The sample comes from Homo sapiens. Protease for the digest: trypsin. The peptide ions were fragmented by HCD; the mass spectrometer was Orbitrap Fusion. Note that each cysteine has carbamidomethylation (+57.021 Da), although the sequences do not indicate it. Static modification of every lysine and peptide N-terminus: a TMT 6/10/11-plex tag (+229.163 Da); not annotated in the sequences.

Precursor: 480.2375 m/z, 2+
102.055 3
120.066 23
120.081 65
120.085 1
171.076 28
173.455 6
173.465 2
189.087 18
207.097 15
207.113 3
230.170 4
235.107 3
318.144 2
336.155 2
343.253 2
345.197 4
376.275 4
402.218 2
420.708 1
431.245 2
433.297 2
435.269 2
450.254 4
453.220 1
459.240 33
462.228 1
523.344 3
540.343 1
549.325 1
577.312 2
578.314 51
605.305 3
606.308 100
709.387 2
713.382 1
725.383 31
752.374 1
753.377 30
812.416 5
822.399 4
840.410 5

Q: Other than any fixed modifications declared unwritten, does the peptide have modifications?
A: None to report.

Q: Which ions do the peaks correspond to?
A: {"120.066": "y1 +T", "207.097": "y2 +S", "345.197": "b1 +D", "402.218": "b2 +G", "459.240": "b3 +G", "606.308": "b4 +F", "753.377": "b5 +F", "840.410": "b6 +S", "102.055": "y1-H2O", "189.087": "y2-H2O", "336.155": "y3-H2O", "822.399": "b6-H2O", "431.245": "a3", "578.314": "a4", "725.383": "a5", "812.416": "a6", "207.113": "internal-FS-CO", "235.107": "internal-FS", "120.081": "F immonium", "230.170": "cleaved tag"}

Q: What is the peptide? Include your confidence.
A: DGGFFST [confident, 99%]

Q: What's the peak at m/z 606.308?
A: m/z 606.308 is assigned as b4, that is, the first 4 residues (DGGF), charge 1+.

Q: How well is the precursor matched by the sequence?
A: Taking 480.2372 as the calculated m/z, the error equals +0.6 ppm.

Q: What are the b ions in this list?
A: b1, b2, b3, b4, b5 and b6.

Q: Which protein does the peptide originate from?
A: Cilia- and flagella-associated protein 276 (CFAP276, Q5T5A4), residues 163 to 169.